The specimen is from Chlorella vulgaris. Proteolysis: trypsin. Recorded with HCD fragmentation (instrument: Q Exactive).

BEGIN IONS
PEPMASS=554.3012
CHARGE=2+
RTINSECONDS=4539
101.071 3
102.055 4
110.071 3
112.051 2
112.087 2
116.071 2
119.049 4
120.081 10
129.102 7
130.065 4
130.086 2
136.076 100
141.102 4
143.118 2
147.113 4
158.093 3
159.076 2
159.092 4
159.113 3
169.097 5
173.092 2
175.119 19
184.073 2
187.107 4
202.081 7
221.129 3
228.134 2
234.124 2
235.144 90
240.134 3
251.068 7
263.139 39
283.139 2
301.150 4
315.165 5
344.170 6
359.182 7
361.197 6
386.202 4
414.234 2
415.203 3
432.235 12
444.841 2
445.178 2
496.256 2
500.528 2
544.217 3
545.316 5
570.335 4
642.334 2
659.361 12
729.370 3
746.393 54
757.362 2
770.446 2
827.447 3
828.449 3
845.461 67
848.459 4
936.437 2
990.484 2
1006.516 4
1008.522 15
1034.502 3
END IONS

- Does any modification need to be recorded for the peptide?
  None.

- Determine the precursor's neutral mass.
  1106.588 Da, obtained as 2 × (m/z − 1.00728).

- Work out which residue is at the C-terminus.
  R = arginine.

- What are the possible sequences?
  VYVSNLAWR 99%

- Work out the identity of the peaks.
  - imm Y, 136.076
- a2, 235.144
- y7, 845.461
- y6, 746.393
- b2, 263.139
- y1, 175.119
- y8, 1008.522
- y3, 432.235
- y5, 659.361
- int. SN, 202.081
- y2, 361.197
- y2-NH3, 344.170
- y4, 545.316
- int. VS-H2O, 169.097
- int. SNL, 315.165
- int. VS, 187.107
- int. SNLA, 386.202
- int. VSN, 301.150
- imm W, 159.092
- y1-NH3, 158.093
- y6-NH3, 729.370
- int. VS-CO, 159.113
- y7-H2O, 827.447
- int. NL, 228.134
- int. SN-H2O, 184.073
- int. VSN-H2O, 283.139
- imm R-NH3, 112.087
- y7-H2O 2+, 414.234
- y8-NH3 2+, 496.256
- y5-NH3, 642.334

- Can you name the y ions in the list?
  y1, y2, y3, y4, y5, y6, y7 and y8.

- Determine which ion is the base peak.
  What appears at m/z 136.076 is imm Y, namely the immonium ion of tyrosine.

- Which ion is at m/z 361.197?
  You are looking at y2 at m/z 361.197, which corresponds to the last 2 residues (WR), charge 1+.

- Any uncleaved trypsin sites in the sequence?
  No.